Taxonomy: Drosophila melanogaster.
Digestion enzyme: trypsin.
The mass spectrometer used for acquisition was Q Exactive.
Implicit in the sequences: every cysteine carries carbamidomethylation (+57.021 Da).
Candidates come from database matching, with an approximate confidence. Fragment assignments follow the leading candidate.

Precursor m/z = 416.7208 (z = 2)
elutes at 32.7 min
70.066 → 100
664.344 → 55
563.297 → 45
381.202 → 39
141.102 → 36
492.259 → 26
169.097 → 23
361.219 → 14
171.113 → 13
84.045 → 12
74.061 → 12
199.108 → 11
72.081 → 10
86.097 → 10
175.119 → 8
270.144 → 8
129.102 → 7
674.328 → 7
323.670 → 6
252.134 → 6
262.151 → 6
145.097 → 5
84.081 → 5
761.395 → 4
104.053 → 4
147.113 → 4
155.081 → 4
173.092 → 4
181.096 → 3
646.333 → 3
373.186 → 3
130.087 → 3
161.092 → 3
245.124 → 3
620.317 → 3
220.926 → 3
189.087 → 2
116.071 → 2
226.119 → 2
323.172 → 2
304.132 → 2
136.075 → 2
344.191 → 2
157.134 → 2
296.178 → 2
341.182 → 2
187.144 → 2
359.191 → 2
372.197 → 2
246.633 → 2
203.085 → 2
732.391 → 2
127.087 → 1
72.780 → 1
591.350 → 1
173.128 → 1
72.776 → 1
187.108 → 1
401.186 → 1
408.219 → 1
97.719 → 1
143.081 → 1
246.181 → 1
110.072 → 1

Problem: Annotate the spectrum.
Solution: 175.119 y_1 +R | 262.151 y_2 +S | 361.219 y_3 +V | 492.259 y_4 +M | 246.633 y_4++ | 563.297 y_5 +A | 664.344 y_6 +T | 761.395 y_7 +P | 381.202 y_7++ | 169.097 b_2 +AP | 270.144 b_3 +T | 341.182 b_4 +A | 245.124 y_2-NH3 | 344.191 y_3-NH3 | 646.333 y_6-H2O | 323.670 y_6-H2O++ | 372.197 y_7-H2O++ | 252.134 b_3-H2O | 323.172 b_4-H2O | 141.102 a_2 | 145.097 internal-TA-CO | 155.081 internal-TA-H2O | 171.113 internal-PT-CO | 173.092 internal-TA | 181.096 internal-PT-H2O | 187.108 internal-VS | 199.108 internal-PT | 203.085 internal-AM | 304.132 internal-TAM | 401.186 internal-PTAM | 70.066 imm. P | 72.081 imm. V | 74.061 imm. T | 104.053 imm. M

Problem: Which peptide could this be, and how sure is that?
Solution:
1. APTAMVSR, probability 0.99